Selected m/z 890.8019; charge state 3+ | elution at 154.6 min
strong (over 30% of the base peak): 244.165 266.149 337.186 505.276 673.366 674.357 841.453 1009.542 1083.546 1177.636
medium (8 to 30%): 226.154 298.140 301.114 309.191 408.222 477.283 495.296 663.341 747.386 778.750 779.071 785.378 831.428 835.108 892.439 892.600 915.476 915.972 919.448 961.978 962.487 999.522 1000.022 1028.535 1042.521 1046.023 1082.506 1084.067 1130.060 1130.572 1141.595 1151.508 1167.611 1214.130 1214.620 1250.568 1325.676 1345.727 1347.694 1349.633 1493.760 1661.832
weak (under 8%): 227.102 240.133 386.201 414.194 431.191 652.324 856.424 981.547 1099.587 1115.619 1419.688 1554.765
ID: PAPAPAPAPAPAPAPAPEAPKEPAFDPK - 90%
Modifications: none
Calculated monoisotopic mass: 2669.3853 Da
Error: -0.5 ppm
Explained intensity: 71%
Precursor neutral mass: 2669.384 Da
Order not shown by the fragments: P1-P3, P5-A6, P7-A8, P9-A10, P11-A12, P13-A14, P15-A16, P17-E18, P20-E22, P23-D26, P27-K28
Ions assigned: 244.17 is y2+ +PK | 674.36 is y6+ | 1028.54 is y9+ +PKE | 1099.59 is y10+ +A | 1325.68 is y12+ +PE | 663.34 is y12++ | 1493.76 is y14+ +PA | 747.39 is y14++ | 1661.83 is y16+ +PA | 831.43 is y16++ | 915.48 is y18++ +PA | 999.52 is y20++ +PA | 1083.55 is y22++ +PA | 1167.61 is y24++ +PA | 266.15 is b3+ +PAP | 337.19 is b4+ +A | 505.28 is b6+ +PA | 673.37 is b8+ +PA | 841.45 is b10+ +PA | 1009.54 is b12+ +PA | 1177.64 is b14+ +PA | 1345.73 is b16+ +PA | 1214.13 is b26++ | 226.15 is y2-H2O+ | 785.38 is y7-H2O+ | 309.19 is a4+ | 477.28 is a6+ | 981.55 is a12+ | 227.10 is internal PE | 240.13 is internal APA | 298.14 is internal APE | 431.19 is internal PAFD | 915.97 is y18++ isotope | 1000.02 is y20++ isotope

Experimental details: Material from Homo sapiens was analysed. Conditions of this sample: strain: K562; treatment: none (nuclear proteome); extract: nuclear extract, FASP digest; method: label-free, SAX fractionation; fraction: SAX pH 11. For digestion, trypsin was used. Fragmentation was done with HCD.